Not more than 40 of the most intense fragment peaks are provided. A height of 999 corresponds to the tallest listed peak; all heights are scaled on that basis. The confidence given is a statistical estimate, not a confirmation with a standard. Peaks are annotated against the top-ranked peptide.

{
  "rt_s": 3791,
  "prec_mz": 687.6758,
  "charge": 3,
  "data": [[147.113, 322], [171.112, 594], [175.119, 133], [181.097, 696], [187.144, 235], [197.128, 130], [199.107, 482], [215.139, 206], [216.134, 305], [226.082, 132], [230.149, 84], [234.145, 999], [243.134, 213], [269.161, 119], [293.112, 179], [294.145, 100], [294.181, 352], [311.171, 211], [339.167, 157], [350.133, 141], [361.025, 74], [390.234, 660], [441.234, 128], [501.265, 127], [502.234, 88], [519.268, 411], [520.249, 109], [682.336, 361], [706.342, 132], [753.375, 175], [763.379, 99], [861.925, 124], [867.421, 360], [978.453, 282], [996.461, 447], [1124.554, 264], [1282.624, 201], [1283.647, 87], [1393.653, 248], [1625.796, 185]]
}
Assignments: 147.113 -> y1+ | 234.145 -> y2+ | 390.234 -> y4+ | 519.268 -> y5+ | 682.336 -> y6+ | 753.375 -> y7+ | 867.421 -> y8+ | 996.461 -> y9+ | 1124.554 -> y10+ | 1282.624 -> y12+ | 706.342 -> y13++ | 1625.796 -> y15+ | 861.925 -> y16++ | 226.082 -> b2+ | 339.167 -> b3+ | 216.134 -> y2-H2O+ | 501.265 -> y5-H2O+ | 978.453 -> y9-H2O+ | 1393.653 -> y13-H2O+ | 311.171 -> a3+ | 171.112 -> internal-PT-CO | 181.097 -> internal-PT-H2O | 187.144 -> internal-TL-CO | 197.128 -> internal-TL-H2O | 199.107 -> internal-PT | 215.139 -> internal-TL | 230.149 -> internal-TK | 243.134 -> internal-LE | 293.112 -> internal-YE | 350.133 -> internal-YEG | 441.234 -> internal-PTLE
Sequence: (pyro)-QNLPTLEGTKENAYEGVSK
Est. probability: 99%
Other candidates: none in contention
Modified residues: cyclisation to pyroglutamate on the N-terminus
Formula: C89H141N23O33
Intensity explained: 89%
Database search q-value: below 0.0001
Organism: Priestia megaterium
Order not fixed by the main ion series: Q1-N2, T5-L6, G8-T9, G16-V17

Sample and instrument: Species: Priestia megaterium NBRC 15308 = ATCC 14581. Conditions of this sample: strain: NBRC 15308 (ATCC 14581). Peptides were generated by digestion with trypsin. Which instrument? Q Exactive.